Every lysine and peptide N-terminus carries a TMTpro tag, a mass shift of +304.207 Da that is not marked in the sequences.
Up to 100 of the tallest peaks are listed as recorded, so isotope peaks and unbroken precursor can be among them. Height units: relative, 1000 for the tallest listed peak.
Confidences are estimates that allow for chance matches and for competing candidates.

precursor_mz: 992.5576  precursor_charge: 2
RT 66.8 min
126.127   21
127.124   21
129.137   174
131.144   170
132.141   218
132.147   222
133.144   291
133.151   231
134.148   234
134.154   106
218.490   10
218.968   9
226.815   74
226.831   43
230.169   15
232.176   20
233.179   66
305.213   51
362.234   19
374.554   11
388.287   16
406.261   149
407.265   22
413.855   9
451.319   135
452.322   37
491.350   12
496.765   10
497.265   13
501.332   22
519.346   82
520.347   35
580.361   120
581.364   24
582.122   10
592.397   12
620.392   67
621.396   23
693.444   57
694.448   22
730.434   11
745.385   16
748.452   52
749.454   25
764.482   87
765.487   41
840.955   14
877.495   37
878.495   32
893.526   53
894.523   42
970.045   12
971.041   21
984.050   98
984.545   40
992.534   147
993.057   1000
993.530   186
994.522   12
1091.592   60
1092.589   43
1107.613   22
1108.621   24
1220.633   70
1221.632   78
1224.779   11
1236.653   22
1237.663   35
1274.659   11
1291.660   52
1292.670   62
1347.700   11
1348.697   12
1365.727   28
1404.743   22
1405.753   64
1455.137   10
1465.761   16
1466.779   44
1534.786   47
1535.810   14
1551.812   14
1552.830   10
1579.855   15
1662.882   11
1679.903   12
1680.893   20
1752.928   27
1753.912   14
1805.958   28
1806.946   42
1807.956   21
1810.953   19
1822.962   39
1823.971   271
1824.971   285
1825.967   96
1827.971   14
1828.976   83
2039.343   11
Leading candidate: TLTQEDVEALEK
Certainty: 99%
Also possible: -
PTMs: only the fixed ones
Theoretical neutral mass: 1983.1021 Da
Precursor mass error: -0.7 ppm
Matched intensity: 54%
Bonds covered: 10 of 11
Order not fixed by the main ion series: D6-V7
Peak assignments: 126.127 -> tag reporter, 127.124 -> tag reporter, 129.137 -> tag reporter, 131.144 -> tag reporter, 132.141 -> tag reporter, 132.147 -> tag reporter, 133.144 -> tag reporter, 133.151 -> tag reporter, 134.148 -> tag reporter, 134.154 -> tag reporter, 305.213 -> tag ion, 406.261 -> b1, 407.265 -> b1 13C, 451.319 -> y1, 452.322 -> y1 13C, 491.350 -> a2, 501.332 -> b2-H2O, 519.346 -> b2, 520.347 -> b2 13C, 580.361 -> y2, 581.364 -> y2 13C, 592.397 -> a3, 620.392 -> b3, 621.396 -> b3 13C, 693.444 -> y3, 694.448 -> y3 13C, 730.434 -> b4-H2O, 748.452 -> b4, 749.454 -> b4 13C, 764.482 -> y4, 765.487 -> y4 13C, 877.495 -> b5, 878.495 -> b5 13C, 893.526 -> y5, 894.523 -> y5 13C, 984.050 -> parent-NH3 2+, 984.545 -> parent-NH3 2+ 13C, 1091.592 -> b7, 1092.589 -> b7 13C, 1107.613 -> y7, 1108.621 -> y7 13C, 1220.633 -> b8, 1221.632 -> b8 13C, 1236.653 -> y8, 1291.660 -> b9, 1292.670 -> b9 13C, 1347.700 -> y9-NH3, 1348.697 -> y9-NH3 13C, 1404.743 -> b10, 1465.761 -> y10

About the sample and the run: The protein sample was treated with trypsin for digestion. MS used: Orbitrap Fusion Lumos.